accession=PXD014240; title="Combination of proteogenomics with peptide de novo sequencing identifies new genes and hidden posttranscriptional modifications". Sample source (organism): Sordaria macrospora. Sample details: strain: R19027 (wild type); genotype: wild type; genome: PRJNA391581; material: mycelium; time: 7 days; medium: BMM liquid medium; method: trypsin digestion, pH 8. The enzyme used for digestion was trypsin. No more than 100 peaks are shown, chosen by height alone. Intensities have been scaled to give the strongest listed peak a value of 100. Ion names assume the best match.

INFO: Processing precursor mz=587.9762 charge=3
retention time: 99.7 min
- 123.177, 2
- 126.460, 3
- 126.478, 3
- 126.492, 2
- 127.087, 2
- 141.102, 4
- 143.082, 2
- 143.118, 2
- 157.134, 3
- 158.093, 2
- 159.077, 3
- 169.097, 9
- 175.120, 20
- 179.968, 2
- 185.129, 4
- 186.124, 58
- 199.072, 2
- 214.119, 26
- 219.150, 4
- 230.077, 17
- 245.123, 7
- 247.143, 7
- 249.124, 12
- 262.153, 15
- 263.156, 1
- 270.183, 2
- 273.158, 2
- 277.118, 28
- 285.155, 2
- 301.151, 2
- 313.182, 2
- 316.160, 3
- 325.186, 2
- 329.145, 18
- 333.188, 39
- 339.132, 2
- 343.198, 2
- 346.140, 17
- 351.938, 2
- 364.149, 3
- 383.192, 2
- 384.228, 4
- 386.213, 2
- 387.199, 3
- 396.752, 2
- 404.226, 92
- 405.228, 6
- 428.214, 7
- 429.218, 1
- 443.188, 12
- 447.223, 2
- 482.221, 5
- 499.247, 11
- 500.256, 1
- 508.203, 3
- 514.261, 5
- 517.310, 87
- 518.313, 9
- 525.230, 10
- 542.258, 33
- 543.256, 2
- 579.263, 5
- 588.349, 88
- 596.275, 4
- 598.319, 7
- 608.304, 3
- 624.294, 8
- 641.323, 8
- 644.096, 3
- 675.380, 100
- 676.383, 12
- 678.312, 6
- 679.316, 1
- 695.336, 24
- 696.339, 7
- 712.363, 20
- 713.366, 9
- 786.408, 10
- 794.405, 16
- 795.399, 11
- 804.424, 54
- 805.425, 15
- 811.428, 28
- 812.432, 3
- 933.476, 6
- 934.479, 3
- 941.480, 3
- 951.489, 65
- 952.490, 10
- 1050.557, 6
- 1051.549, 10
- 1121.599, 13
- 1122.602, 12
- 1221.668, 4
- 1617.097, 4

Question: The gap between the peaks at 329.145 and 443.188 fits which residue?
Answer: The difference is 114.043, which corresponds to asparagine (N), residue mass 114.043.

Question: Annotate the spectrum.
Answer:
ion	m/z
y7	675.380
y4	404.226
y5	517.310
y9	951.489
a2	186.124
y8	804.424
y3	333.188
b5	542.258
FE internal	277.118
b8	811.428
b2	214.119
b7-NH3	695.336
b7	712.363
y1	175.120
b3	329.145
DN internal	230.077
FES-H2O internal	346.140
b8-NH3	794.405
y8 M+1	805.425
y2	262.153
y11	1121.599
y11 M+1	1122.602
b4	443.188
FE-CO internal	249.124
y7 M+1	676.383
y8-H2O	786.408
y9 M+1	952.490
b5-NH3	525.230
b7 M+1	713.366
y5 M+1	518.313
b6	641.323
b6-NH3	624.294
VDNV internal	428.214
b7-NH3 M+1	696.339
VF internal	247.143
y2-NH3	245.123
y10	1050.557
y9-H2O	933.476
y4 M+1	405.228
a5	514.261
VF-CO internal	219.150
AL internal	185.129
AL-CO internal	157.134
SA internal	159.077
FES internal	364.149
y3-NH3	316.160
y4-NH3	387.199
b9-NH3	941.480
y9-H2O M+1	934.479
b8 M+1	812.432
y4-H2O	386.213
AVFE internal	447.223
y1-NH3	158.093
SALA internal	343.198
a3	301.151
AA internal	143.082
VVA internal	270.183
b5 M+1	543.256
VDNV internal M+1	429.218
y2 M+1	263.156

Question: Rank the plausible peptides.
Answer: NVDNVVAVFESALAASR 0.99